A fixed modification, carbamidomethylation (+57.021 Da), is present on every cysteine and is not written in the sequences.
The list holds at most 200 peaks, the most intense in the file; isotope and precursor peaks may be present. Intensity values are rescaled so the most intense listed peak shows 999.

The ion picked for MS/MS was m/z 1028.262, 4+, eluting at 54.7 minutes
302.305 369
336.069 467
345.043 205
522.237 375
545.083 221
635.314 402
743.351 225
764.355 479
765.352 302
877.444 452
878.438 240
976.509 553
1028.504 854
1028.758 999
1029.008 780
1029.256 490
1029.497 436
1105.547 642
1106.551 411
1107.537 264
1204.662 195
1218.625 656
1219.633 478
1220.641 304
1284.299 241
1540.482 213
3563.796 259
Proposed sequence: IFVGGIKEDTEEHHLRDYFEQYGKIEVIEIMTDR
Confidence: low, 60%
Could also be: something unlisted (low, 40%)
Fragment ions:
y4: 522.237
y5: 635.314
y6: 764.355
y6 13C: 765.352
y7: 877.444
y8: 976.509
y9: 1105.547
y9 13C: 1106.551
y10: 1218.625
y10 13C: 1219.633
y10 13C2: 1220.641

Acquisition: Sample source (organism): Homo sapiens. Protein digestion was performed with trypsin.